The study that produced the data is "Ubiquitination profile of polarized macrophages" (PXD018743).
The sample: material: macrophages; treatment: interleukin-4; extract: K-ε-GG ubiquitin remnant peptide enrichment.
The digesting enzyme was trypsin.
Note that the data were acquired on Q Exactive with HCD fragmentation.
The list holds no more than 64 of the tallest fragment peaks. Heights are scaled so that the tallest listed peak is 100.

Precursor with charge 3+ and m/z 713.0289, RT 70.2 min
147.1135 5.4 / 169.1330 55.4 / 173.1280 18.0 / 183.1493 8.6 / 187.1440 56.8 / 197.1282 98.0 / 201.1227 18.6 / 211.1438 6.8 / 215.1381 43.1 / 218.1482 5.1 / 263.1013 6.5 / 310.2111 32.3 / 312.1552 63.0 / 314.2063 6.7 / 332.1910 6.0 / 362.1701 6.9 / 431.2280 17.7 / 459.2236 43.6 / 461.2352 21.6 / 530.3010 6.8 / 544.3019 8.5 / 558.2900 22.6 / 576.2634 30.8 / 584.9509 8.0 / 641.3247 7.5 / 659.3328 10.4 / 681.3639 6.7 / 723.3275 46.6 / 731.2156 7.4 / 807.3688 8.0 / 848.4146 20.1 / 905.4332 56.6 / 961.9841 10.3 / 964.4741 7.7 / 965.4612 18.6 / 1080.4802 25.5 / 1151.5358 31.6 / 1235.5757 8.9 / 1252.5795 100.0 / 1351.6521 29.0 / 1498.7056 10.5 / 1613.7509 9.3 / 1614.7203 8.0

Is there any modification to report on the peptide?
Yes, the peptide bears a diglycine remnant of ubiquitin on K12.

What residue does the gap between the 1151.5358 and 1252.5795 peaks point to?
The gap equals 101.0437 and corresponds to threonine (T), which has a residue mass of 101.0477.

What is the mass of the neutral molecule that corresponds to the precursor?
2136.065 Da, calculated as (m/z − 1.00728) × 3.

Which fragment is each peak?
1252.5795 y10
197.1282 b2-H2O
312.1552 int PVD
187.1440 a2
905.4332 y15++
723.3275 y6
459.2236 int PVDF
215.1381 b2
310.2111 b3-H2O
1151.5358 y9
576.2634 y5
1351.6521 y11
1080.4802 y8
558.2900 int PVDFV
461.2352 y4
201.1227 y2-NH3
965.4612 y7
1498.7056 y12
961.9841 y16++
1613.7509 y13
1235.5757 y10-NH3
183.1493 int LP-CO
807.3688 y13++
362.1701 y6++
211.1438 int LP
263.1013 int DF
332.1910 y3
147.1135 y1
218.1482 y2

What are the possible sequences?
ITLPVDFVTADK[+114.0429]FDENAK
Assignment confidence: 99%